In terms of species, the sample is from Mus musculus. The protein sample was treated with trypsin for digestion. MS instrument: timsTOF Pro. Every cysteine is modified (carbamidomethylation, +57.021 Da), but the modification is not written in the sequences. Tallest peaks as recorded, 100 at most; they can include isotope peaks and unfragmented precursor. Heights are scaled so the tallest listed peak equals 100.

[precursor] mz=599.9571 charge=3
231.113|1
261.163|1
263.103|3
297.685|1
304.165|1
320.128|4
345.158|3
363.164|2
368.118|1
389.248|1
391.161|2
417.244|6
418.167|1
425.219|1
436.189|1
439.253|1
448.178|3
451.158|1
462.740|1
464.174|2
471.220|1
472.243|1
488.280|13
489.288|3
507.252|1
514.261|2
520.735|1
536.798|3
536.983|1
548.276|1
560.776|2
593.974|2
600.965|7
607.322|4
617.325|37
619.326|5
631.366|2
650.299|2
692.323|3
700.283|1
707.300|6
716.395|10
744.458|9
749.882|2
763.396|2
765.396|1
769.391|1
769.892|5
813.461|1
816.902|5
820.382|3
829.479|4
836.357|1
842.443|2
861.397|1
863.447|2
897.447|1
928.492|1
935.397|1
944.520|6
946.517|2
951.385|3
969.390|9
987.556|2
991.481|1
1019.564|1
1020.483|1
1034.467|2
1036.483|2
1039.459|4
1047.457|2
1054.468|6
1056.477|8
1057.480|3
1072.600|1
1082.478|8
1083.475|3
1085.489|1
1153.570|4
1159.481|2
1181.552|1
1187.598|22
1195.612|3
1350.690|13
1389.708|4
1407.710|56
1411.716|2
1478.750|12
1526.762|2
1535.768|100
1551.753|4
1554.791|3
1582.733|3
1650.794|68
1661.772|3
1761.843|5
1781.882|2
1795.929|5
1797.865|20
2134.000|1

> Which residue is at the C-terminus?
Arginine, R.

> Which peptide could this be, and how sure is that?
{"FDGAGYDKDLVEALER": 0.99}

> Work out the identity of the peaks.
y(2) 304.165
y(3) 417.244
y(4) 488.280
y(5) 617.325
y(6) 716.395
y(7) 829.479
y(9) 1072.600
y(9)(2+) 536.798
y(11) 1350.690
y(12) 1407.710
y(13) 1478.750
y(14) 1535.768
y(15) 1650.794
b(2) 263.103
b(3) 320.128
b(4) 391.161
b(5) 448.178
b(9) 969.390
b(10) 1082.478
b(11) 1181.552
y(12)-H2O 1389.708
y(15)-H2O(2+) 816.902
b(8)-H2O 836.357
b(9)-H2O 951.385
a(4) 363.164
prec 1797.865
int DKDL 472.243
y(4)+i 489.288
b(10)+i 1083.475

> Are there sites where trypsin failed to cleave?
Yes, 1: after K8.

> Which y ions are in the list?
y2, y3, y4, y5, y6, y7, y9, y11, y12, y13, y14 and y15.